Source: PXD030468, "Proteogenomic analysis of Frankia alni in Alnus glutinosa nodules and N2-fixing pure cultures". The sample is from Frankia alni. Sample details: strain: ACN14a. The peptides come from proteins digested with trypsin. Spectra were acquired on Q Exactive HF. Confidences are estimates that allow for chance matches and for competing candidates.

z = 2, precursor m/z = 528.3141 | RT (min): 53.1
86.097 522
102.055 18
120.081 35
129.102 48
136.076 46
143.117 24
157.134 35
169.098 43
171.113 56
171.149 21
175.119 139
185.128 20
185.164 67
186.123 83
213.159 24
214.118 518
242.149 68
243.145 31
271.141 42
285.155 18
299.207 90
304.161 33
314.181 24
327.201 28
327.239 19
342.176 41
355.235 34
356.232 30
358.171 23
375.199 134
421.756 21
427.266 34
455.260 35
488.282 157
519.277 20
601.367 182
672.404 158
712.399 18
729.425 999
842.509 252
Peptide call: GGVIGALLAER [0.99]
Modifications: none
Explained intensity: 90%
Backbone bonds with an ion: 8 of 10
Protein's organism: Frankia alni
Assignments: imm(L/I) (86.097), imm(E) (102.055), int IG-CO (143.117), int AL-CO (157.134), int IG (171.113), y(1) (175.119), int AL (185.128), int VI-CO (185.164), a(3) (186.123), int VI (213.159), b(3) (214.118), int IGA (242.149), a(4) (299.207), y(2) (304.161), b(4) (327.201), int IGAL (355.235), y(3)-NH3 (358.171), y(3) (375.199), y(8) 2+ (421.756), a(6) (427.266), b(6) (455.260), y(4) (488.282), y(5) (601.367), y(6) (672.404), y(7)-NH3 (712.399), y(7) (729.425), y(8) (842.509)